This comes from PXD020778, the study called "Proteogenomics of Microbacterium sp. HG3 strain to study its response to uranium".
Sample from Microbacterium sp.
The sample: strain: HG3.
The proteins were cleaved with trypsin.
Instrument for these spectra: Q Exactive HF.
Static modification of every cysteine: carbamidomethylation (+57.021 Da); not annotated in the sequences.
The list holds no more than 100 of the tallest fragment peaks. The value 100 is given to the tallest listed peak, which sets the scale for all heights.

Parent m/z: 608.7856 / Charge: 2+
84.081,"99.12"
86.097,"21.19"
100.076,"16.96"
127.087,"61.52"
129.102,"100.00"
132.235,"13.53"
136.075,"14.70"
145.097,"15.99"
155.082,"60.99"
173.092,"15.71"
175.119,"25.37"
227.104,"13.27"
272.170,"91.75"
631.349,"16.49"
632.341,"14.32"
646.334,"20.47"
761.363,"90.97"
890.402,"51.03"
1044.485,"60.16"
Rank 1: ATGPEDCTLPR, 0.99
Modified residues: only the fixed ones | Theoretical neutral mass: 1215.5554 Da | Backbone bonds with an ion: 6 of 10
Annotated peaks:
- 86.097: imm. L/I
- 145.097: a2
- 155.082: b2-H2O
- 173.092: b2
- 175.119: y1
- 227.104: int(PE)
- 272.170: y2
- 646.334: y5
- 761.363: y6
- 890.402: y7
- 1044.485: y9